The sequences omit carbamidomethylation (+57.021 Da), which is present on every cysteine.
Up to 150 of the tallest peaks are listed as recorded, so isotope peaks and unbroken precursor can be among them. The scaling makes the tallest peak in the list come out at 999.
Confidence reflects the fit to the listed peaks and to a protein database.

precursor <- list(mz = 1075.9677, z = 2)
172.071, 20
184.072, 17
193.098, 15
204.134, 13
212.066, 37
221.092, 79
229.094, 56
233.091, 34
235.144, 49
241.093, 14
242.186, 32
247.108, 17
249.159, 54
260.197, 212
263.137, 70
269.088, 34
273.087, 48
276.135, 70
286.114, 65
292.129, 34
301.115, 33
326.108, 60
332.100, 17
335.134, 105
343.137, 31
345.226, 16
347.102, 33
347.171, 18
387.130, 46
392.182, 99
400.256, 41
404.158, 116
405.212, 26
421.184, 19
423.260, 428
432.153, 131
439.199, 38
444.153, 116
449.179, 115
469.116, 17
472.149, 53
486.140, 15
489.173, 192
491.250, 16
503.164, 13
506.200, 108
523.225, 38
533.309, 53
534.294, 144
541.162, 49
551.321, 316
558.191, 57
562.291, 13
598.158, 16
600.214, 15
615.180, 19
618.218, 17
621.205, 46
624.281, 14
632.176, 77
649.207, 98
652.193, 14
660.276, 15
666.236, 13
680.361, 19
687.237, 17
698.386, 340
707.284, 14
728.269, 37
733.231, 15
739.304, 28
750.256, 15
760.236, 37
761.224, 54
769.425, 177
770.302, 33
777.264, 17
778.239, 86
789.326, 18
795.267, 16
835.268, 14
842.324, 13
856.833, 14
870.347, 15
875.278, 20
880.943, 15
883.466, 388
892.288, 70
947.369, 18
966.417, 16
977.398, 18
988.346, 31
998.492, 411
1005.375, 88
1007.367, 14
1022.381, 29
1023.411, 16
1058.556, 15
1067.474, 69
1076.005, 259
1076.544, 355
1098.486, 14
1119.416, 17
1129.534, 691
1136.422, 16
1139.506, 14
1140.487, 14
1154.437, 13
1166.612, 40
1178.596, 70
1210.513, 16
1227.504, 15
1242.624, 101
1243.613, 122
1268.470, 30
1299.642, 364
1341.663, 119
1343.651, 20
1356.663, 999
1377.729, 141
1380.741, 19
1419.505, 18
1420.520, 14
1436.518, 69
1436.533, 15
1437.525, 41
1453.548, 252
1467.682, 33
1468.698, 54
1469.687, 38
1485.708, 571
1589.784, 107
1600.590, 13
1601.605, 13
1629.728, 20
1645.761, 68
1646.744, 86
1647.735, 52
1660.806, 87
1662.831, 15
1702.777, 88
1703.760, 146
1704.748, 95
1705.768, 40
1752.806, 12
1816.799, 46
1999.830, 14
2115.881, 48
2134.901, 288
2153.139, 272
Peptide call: YGNNGCEGGLMDNAFQYIK (0.99)
Modifications: only the fixed ones
Formula: C92H135N25O31S2
Theoretical neutral mass: 2149.9197 Da
Precursor error: +0.5 ppm
Precursor neutral mass: 2149.921 Da
What each peak is:
  172.071 int(GN)
  193.098 a2
  221.092 b2
  229.094 int(NN)
  242.186 y2-H2O
  260.197 y2
  276.135 int(FQ)
  286.114 int(GNN)
  292.129 int(QY)
  301.115 int(DNA)
  332.100 int(NGC)
  335.134 b3
  343.137 int(GNNG)
  347.102 int(GCE)
  347.171 int(AFQ)
  405.212 int(QYI)
  421.184 a4
  423.260 y3
  432.153 b4-NH3
  439.199 int(FQY)
  449.179 b4
  489.173 b5-NH3
  506.200 b5
  533.309 y4-H2O
  534.294 y4-NH3
  551.321 y4
  649.207 b6-NH3
  666.236 b6
  698.386 y5
  769.425 y6
  777.264 b7-H2O
  778.239 b7-NH3
  795.267 b7
  835.268 b8-NH3
  883.466 y7
  892.288 b9-NH3
  998.492 y8
  1005.375 b10-NH3
  1129.534 y9
  1136.422 b11-NH3
  1242.624 y10
  1268.470 b12
  1299.642 y11
  1356.663 y12
  1436.518 b14-NH3
  1437.525 b14-NH3 isotope
  1453.548 b14
  1467.682 y13-H2O
  1468.698 y13-H2O isotope
  1485.708 y13
  1816.799 y16

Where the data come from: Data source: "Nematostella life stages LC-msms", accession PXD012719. The sample material stems from Nematostella vectensis. Protein digestion was performed with trypsin. Data were collected on Q Exactive. These are deconvoluted peaks, so an ion of higher charge, the precursor included, can appear at its 1+ m/z.